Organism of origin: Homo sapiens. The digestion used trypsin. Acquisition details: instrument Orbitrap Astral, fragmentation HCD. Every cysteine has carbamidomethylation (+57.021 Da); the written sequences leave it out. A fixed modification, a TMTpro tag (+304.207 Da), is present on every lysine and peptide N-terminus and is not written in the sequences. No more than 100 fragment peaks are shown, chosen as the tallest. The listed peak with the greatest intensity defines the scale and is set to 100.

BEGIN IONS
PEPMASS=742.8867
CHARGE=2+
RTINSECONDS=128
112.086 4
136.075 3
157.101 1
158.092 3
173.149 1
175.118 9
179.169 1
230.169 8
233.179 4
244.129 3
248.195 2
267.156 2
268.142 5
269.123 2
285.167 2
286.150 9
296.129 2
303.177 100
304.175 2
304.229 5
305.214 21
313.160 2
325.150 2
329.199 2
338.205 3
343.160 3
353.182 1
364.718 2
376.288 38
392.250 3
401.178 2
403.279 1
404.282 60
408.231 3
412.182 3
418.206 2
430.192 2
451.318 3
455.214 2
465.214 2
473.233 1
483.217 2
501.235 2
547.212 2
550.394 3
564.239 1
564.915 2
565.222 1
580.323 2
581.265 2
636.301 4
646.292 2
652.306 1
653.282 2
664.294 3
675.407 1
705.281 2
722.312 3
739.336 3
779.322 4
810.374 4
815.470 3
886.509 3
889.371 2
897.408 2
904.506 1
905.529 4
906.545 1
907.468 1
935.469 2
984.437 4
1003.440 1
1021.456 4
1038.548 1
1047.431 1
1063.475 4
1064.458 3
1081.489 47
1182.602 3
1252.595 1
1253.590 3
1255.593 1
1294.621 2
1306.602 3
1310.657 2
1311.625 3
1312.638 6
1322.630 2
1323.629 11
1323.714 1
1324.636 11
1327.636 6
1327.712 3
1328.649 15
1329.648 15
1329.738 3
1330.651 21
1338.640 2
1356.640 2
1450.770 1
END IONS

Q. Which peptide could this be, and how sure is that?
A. VPSSASAYDQR
ID confidence: high
Could also be: n/a

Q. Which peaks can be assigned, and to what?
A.
y1: 175.12
y2: 303.18
y3: 418.21
y4: 581.27
y5: 652.31
y6: 739.34
y7: 810.37
y8: 897.41
y9: 984.44
y10: 1081.49
b1: 404.28
b4: 675.41
b7: 904.51
b9: 1182.60
b10: 1310.66
y1-NH3: 158.09
y2-H2O: 285.17
y2-NH3: 286.15
y3-NH3: 401.18
y4-NH3: 564.24
y6-NH3: 722.31
y10-H2O: 1063.48
y10-NH3: 1064.46
a1: 376.29
int(PSSA): 343.16
int(PSSAS): 430.19
R-NH3 immonium: 112.09
Y immonium: 136.08
intact tag: 305.21

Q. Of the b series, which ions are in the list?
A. b1, b4, b7, b9 and b10.

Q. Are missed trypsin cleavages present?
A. Zero missed sites.

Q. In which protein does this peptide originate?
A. Tenascin-X (TNXB, P22105), residues 798 to 808.